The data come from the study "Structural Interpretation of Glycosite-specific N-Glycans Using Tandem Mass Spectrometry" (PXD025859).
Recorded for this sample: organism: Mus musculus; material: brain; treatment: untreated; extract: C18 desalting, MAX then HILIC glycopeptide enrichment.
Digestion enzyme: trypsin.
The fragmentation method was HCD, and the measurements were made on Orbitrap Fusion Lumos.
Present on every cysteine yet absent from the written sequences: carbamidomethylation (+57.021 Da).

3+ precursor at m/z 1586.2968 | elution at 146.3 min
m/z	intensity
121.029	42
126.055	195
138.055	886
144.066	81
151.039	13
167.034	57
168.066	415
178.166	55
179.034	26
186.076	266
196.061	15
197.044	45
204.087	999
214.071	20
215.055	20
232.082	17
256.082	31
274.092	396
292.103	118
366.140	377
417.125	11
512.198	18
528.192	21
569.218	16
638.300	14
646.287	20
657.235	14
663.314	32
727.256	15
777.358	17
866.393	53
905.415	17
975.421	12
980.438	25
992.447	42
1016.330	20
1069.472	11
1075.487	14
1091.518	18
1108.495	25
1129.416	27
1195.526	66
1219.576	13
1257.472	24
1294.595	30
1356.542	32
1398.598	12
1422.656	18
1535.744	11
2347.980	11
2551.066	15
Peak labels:
663.314	y6
777.358	y7
905.415	y9
992.447	y10
1091.518	y11
1219.576	y12
417.125	b4
727.256	b6
1016.330	b8
1129.416	b9
1257.472	b10
1356.542	b11
646.287	y6-NH3
975.421	y10-NH3
138.055	HexNAc fragment oxonium
144.066	HexNAc fragment oxonium
168.066	HexNAc-2H2O oxonium
186.076	HexNAc-H2O oxonium
204.087	HexNAc oxonium
274.092	NeuAc-H2O oxonium
292.103	NeuAc oxonium
366.140	HexHexNAc oxonium
512.198	HexHexNAcFuc oxonium
528.192	Hex2HexNAc oxonium
657.235	HexHexNAcNeuAc oxonium
2347.980	Y0
2551.066	Y1
Candidate: DEGDYFCELQVSGANPMSSNK, glycosylated (about 2409 Da of glycan, composition uncertain)
Estimated confidence: 0.90